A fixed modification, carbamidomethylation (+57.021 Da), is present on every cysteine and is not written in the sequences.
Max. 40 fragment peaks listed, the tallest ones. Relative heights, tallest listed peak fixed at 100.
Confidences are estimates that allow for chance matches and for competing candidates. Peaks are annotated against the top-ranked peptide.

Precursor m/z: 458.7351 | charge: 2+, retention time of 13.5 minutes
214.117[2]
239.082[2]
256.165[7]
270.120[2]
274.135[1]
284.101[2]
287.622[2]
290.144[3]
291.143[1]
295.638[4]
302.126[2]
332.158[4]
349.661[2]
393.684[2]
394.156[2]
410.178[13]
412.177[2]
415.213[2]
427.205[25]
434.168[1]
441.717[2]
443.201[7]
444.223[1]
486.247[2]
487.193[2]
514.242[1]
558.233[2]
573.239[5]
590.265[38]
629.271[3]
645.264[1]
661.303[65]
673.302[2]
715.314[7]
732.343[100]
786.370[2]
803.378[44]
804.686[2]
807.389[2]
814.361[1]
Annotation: {"214.117": "int AAA", "256.165": "b3", "290.144": "y2", "295.638": "y4^2", "393.684": "y7-NH3^2", "410.178": "y3-NH3", "427.205": "y3", "443.201": "int AAYH", "487.193": "int AYHD", "573.239": "y4-NH3", "590.265": "y4", "661.303": "y5", "715.314": "y6-NH3", "732.343": "y6", "803.378": "y7"}
Top candidate: LAAAYHDR - near certain, 99%
Elemental formula: C40H61N13O12; Monoisotopic mass: 915.4563 Da; Error: -0.7 ppm; Organism: Caulobacter vibrioides; Neutral mass: 915.456 Da; Residues whose order the peaks leave open: D7-R8

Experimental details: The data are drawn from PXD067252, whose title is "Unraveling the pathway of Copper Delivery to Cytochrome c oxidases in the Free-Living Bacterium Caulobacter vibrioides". This one is from Caulobacter vibrioides NA1000. Sample conditions: strain: NA1000; material: whole cells. Protease used: trypsin. Instrument: timsTOF Pro.